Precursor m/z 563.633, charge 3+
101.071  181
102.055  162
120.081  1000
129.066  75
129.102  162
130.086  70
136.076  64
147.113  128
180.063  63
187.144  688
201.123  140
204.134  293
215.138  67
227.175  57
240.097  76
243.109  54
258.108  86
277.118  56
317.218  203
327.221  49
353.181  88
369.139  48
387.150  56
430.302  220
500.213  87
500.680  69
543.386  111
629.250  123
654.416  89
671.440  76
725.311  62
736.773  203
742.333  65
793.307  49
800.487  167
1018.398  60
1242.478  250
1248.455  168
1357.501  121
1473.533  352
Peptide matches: {"NQQEELFEQILLGK": "99%"}
Modified residues: none
Formula: C75H121N19O25
Calculated mass: 1687.8781 Da
Cleavages seen: 11 of 13
Protein match: Serine/threonine-protein kinase DCLK2-like (LOC100537554, A0AC58IMY4)
Protein's organism: Danio rerio
Measured neutral mass: 1687.877 Da
Explained peaks:
Imm-Q	101.07
Imm-E	102.06
Imm-F	120.08
y(1)-H2O	129.10
y(1)-NH3	130.09
y(1)	147.11
y(2)	204.13
int. IL	227.18
int. QE-H2O	240.10
b(2)	243.11
int. QE	258.11
int. FE	277.12
y(3)	317.22
int. QEE-H2O	369.14
int. QEE	387.15
y(4)	430.30
b(4)	500.21
y(5)	543.39
b(5)	629.25
y(6)-NH3	654.42
y(6)	671.44
b(6)-NH3	725.31
b(6)	742.33
y(7)	800.49

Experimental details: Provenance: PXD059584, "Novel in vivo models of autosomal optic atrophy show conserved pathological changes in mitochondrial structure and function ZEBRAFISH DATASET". The sample was obtained from Danio rerio. Sample conditions: material: larval heads. Peptides were generated by digestion with trypsin. The data come from Q Exactive. Fragment peaks have been charge-reduced to 1+ wherever their charge could be determined.